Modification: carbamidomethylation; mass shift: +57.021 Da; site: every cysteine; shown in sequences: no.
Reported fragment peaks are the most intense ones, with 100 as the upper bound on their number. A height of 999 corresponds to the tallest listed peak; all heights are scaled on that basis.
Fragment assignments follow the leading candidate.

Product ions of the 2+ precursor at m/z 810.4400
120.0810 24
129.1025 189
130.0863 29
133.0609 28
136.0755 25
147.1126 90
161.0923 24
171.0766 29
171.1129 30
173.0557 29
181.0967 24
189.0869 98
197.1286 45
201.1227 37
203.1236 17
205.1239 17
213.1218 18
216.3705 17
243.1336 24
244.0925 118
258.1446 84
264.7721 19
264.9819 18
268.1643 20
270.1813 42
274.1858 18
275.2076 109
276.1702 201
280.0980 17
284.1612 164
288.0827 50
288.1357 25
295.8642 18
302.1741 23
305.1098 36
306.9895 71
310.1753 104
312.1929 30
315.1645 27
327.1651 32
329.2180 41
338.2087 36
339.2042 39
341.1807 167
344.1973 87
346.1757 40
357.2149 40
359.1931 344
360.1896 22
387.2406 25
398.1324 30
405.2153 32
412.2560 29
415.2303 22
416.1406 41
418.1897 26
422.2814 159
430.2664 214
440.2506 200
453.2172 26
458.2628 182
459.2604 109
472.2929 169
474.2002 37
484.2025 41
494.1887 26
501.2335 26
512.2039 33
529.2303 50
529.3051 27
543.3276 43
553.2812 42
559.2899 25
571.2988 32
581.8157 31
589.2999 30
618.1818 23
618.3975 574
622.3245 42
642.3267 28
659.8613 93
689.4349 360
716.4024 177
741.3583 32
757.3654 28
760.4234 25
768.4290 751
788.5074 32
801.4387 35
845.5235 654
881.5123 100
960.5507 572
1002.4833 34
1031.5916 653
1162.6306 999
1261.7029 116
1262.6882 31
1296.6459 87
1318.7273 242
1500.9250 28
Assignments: [(120.0810, "F immonium"), (129.1025, "y(1)-H2O"), (130.0863, "y(1)-NH3"), (147.1126, "y(1)"), (161.0923, "a(2)"), (171.0766, "b(2)-H2O"), (171.1129, "internal LG"), (173.0557, "internal DG"), (189.0869, "b(2)"), (197.1286, "internal PV"), (201.1227, "internal SL"), (244.0925, "internal ADG"), (258.1446, "internal SLG"), (268.1643, "internal VAP"), (270.1813, "internal LGV"), (275.2076, "y(2)"), (276.1702, "internal FK"), (284.1612, "b(3)-H2O"), (288.1357, "internal GVM"), (302.1741, "b(3)"), (341.1807, "b(4)-H2O"), (344.1973, "internal PVF"), (357.2149, "internal SLGV"), (359.1931, "b(4)"), (422.2814, "y(3)"), (430.2664, "a(5)"), (440.2506, "b(5)-H2O"), (458.2628, "b(5)"), (472.2929, "internal PVFK"), (571.2988, "b(6)-H2O"), (581.8157, "y(11)++"), (589.2999, "b(6)"), (618.3975, "y(5)"), (642.3267, "b(7)-H2O"), (659.8613, "y(13)++"), (689.4349, "y(6)"), (716.4024, "y(14)++"), (757.3654, "b(8)-H2O"), (788.5074, "y(7)"), (801.4387, "precursor-H2O++"), (845.5235, "y(8)"), (960.5507, "y(9)"), (1002.4833, "b(11)"), (1031.5916, "y(10)"), (1162.6306, "y(11)"), (1261.7029, "y(12)"), (1318.7273, "y(13)")]
Best hit: TSLGVMADGVAPVFKK 90%
Formula: C73H122N18O21S
Error: -6.1 ppm
Explained intensity: 75%
Protein match: WW domain-binding protein 4 (WBP4, O75554)
Position in protein: 343-358
Species: Homo sapiens
Residues the ladder does not order: T1-S2, P12-V13

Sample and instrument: Sample species: Homo sapiens. Precursor fragmentation: HCD.